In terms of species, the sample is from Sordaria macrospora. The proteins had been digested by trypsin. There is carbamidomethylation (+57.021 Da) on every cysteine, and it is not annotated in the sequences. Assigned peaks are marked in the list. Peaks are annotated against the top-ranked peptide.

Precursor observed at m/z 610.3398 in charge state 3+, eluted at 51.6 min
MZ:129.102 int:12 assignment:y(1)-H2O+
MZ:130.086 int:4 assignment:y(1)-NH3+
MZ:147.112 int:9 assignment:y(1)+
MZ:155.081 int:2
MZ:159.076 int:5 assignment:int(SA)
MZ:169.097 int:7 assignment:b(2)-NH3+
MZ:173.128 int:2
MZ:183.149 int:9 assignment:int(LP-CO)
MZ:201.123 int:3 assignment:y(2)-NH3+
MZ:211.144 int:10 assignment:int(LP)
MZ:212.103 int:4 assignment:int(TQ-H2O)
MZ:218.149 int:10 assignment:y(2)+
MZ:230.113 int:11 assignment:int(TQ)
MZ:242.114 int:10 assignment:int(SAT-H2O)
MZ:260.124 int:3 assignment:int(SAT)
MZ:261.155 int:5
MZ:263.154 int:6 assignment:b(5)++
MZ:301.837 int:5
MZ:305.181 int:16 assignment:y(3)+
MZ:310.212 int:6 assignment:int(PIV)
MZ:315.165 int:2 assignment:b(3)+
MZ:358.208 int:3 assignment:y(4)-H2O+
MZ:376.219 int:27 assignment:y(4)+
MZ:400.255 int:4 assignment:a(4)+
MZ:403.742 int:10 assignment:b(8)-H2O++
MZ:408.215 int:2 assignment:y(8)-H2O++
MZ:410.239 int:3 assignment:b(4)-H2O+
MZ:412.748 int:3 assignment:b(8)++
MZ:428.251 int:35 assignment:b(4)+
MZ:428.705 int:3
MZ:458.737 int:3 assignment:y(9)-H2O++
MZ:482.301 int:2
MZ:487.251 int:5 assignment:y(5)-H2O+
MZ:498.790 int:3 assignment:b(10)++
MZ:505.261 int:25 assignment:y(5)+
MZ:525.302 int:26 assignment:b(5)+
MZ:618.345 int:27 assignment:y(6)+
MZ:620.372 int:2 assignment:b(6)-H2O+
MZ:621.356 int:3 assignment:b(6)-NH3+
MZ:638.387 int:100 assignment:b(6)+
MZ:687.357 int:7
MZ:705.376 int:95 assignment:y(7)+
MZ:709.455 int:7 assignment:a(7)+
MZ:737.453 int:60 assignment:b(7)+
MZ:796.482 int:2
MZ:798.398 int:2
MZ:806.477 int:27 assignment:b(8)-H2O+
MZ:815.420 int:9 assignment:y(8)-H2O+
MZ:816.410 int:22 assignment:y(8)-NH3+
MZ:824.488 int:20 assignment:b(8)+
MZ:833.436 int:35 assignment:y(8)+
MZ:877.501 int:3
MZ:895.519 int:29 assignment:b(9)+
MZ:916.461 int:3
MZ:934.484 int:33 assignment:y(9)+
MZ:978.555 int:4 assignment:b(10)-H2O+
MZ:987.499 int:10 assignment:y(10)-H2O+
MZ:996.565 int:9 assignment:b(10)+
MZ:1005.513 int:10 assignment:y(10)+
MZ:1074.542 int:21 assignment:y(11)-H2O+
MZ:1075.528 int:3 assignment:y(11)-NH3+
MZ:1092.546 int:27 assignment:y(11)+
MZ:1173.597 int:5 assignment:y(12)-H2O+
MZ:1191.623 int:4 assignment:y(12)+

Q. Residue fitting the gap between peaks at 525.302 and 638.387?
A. The distance between the peaks is 113.085, which fits the residue mass of leucine or isoleucine (L/I), 113.084.

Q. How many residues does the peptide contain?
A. The peptide is 18 residues long.

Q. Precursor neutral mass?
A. Computed: 1827.998 Da. Method: (m/z − 1.00728) × 3.

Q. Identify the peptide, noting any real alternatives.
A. KGELPIVSATQSLEASAK
Estimated confidence: secure
Next best: none

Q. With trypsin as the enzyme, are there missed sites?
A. The chain stayed uncut after K1, which makes 1.

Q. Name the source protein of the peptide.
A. Heat shock protein Hsp88 (SMACR_01721, A0A8S8ZYJ1), residues 534 to 551.